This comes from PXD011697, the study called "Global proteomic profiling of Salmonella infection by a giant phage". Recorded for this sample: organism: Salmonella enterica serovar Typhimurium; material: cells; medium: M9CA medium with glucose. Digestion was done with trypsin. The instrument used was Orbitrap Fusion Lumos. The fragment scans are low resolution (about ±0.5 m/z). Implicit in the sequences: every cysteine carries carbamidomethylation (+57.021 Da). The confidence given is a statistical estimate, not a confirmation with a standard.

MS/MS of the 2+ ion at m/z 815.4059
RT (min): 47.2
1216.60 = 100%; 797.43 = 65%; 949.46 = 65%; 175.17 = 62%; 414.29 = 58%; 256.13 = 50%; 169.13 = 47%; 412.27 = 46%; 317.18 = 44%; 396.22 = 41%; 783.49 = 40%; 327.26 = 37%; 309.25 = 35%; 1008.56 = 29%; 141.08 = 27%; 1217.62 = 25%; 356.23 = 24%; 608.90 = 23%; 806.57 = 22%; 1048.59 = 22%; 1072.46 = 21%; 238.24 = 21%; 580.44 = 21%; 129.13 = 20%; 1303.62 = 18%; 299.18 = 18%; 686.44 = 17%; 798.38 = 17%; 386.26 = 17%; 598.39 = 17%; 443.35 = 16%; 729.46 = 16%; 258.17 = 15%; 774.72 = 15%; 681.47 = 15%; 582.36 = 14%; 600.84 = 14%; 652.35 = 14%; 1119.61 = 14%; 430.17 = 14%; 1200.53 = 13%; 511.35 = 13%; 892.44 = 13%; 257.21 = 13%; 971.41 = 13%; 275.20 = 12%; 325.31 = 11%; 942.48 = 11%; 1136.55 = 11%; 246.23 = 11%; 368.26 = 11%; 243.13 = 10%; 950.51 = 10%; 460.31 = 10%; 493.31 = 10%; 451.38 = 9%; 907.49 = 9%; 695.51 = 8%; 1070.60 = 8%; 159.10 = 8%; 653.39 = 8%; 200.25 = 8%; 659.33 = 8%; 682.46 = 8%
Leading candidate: PASASPAVGYMSVHQK
Reliability: confident
Chemical formula: C71H112N20O22S
Mass error: -0.5 ppm
Intensity explained: 61%
Cleavages seen: 12 of 15
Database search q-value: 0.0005
Explained peaks:
  129.13 y1-H2O
  141.08 a2
  169.13 b2
  238.24 b3-H2O
  256.13 b3
  258.17 y2-NH3
  275.20 y2
  299.18 a4
  309.25 b4-H2O
  327.26 b4
  386.26 a5
  396.22 b5-H2O
  412.27 y3
  414.29 b5
  493.31 b6-H2O or y4-H2O
  511.35 y4 or b6
  582.36 b7
  598.39 y5
  608.90 y11^2
  652.35 y12^2
  681.47 b8
  682.46 b8+i
  729.46 y6
  806.57 prec-H2O^2
  892.44 y7
  949.46 y8
  950.51 y8+i
  1048.59 y9
  1119.61 y10
  1200.53 b13-H2O
  1216.60 y11
  1217.62 y11+i
  1303.62 y12